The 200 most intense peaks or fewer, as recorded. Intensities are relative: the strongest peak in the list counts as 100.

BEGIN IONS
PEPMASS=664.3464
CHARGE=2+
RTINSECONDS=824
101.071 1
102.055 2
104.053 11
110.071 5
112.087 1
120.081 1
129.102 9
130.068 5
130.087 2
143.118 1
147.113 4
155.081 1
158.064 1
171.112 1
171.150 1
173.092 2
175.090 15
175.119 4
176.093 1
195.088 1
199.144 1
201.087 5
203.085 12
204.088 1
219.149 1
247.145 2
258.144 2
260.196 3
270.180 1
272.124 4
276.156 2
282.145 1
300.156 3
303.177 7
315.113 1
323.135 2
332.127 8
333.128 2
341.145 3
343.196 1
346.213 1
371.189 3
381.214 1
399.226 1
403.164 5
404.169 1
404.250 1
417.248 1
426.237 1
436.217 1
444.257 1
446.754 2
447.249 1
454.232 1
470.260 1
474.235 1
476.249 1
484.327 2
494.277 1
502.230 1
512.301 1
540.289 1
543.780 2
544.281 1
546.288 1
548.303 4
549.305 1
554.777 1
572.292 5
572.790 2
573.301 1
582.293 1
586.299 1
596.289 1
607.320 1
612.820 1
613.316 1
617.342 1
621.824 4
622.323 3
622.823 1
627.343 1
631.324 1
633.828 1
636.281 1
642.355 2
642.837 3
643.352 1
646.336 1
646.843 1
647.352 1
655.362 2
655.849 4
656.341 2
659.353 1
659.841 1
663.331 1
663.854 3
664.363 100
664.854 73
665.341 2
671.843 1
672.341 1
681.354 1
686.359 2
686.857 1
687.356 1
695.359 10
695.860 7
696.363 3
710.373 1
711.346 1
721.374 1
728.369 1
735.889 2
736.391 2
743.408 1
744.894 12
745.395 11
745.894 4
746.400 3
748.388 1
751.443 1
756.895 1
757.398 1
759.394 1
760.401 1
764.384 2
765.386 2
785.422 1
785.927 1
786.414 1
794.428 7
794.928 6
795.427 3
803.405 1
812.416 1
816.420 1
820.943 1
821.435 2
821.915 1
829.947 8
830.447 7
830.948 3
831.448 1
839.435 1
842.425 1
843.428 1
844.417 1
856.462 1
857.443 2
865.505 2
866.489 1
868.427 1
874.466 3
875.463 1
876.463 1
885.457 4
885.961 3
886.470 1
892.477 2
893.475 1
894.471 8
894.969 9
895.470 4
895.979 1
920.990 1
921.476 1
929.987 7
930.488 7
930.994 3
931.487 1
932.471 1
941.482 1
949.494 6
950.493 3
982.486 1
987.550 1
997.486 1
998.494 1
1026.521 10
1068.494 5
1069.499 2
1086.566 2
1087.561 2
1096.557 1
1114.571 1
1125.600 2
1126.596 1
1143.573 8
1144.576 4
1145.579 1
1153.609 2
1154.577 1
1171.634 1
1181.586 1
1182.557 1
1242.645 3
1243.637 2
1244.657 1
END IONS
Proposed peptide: (pyro)-QGATLQENKDIK, 90%
Elemental formula: C56H94N16O21 | Calculated monoisotopic mass: 1326.6779 Da | Bond coverage: 5 of 11 | Species: Akkermansia muciniphila | Stretches of unproven order: Q1-T4, E7-D10
Ion assignments:
101.07,imm. Q
102.06,imm. E
129.10,y1-18
130.09,y1-17
147.11,y1
260.20,y2
323.14,b4-18
341.15,b4
426.24,a5
436.22,b5-18
454.23,b5
494.28,y8^2
582.29,b6
857.44,y7-17
874.47,y7
875.46,y7 isotope
876.46,y7 2nd isotope
987.55,y8
1068.49,b10
1069.50,b10 isotope
1181.59,b11

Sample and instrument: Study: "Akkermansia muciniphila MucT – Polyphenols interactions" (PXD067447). This one is from Akkermansia muciniphila ATCC BAA-835. Recorded for this sample: strain: MucT (ATCC BAA-835); material: cells; medium: basal medium; treatment: vehicle control; time: 21 h. The proteins were cleaved with trypsin. Acquisition: HCD on Orbitrap Exploris 480.